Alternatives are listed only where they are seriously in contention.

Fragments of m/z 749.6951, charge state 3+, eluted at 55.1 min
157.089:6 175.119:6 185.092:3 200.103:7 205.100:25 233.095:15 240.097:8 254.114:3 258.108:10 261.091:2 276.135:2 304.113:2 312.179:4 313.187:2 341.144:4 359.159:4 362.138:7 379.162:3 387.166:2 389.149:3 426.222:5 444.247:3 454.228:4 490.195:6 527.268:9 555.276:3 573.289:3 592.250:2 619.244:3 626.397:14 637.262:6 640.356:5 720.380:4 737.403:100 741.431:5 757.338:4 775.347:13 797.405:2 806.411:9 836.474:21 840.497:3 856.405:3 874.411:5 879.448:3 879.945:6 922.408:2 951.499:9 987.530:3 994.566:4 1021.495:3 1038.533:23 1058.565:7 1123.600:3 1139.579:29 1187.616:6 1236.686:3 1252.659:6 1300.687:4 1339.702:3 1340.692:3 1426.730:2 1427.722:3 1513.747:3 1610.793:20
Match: TMEQFPSSSLTSDVPLTNHR, 99%
Chemical formula: C95H151N27O34S
Mass error: -0.1 ppm
Matched intensity: 73%
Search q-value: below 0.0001
Protein: Glutathione hydrolase (SMACR_02443, A0A8S8ZVI9)
Residues: 314-333
Protein's organism: Sordaria macrospora
Order taken from the database: T1-M2
Annotation: 175.119: y1; 185.092: int PS; 205.100: a2; 233.095: b2; 240.097: int EQ-H2O; 258.108: int EQ; 261.091: int ME; 276.135: int QF; 304.113: int TSD; 312.179: y2; 359.159: int PSSS; 362.138: b3; 389.149: int MEQ; 426.222: y3; 490.195: b4; 527.268: y4; 573.289: int PSSSLT; 619.244: b5-H2O; 637.262: b5; 640.356: y5; 720.380: y6-NH3; 737.403: y6; 797.405: y15-NH3++; 836.474: y7; 879.448: y16++; 951.499: y8; 1021.495: y9-NH3; 1038.533: y9; 1139.579: y10; 1252.659: y11; 1339.702: y12; 1426.730: y13; 1427.722: y13 13C; 1513.747: y14; 1610.793: y15
Probably co-isolated: AQLEAM[Oxidation]VDPLIQR (2+, m/z 750.40): 200.103: b2; 313.187: b3; 626.397: y5; 840.497: y7; 987.530: y8; 1058.565: y9; 1300.687: y11

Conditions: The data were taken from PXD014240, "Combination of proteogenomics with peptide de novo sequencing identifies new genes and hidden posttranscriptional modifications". Origin (species): Sordaria macrospora. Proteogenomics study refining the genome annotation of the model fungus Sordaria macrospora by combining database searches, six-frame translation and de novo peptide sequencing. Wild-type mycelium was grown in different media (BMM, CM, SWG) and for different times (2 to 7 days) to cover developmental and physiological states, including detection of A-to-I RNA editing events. Sample details: strain: R19027 (wild type); genotype: wild type; genome: PRJNA391581; material: mycelium; time: 7 days; medium: BMM liquid medium; method: trypsin digestion, pH 8. The proteins were cleaved with trypsin.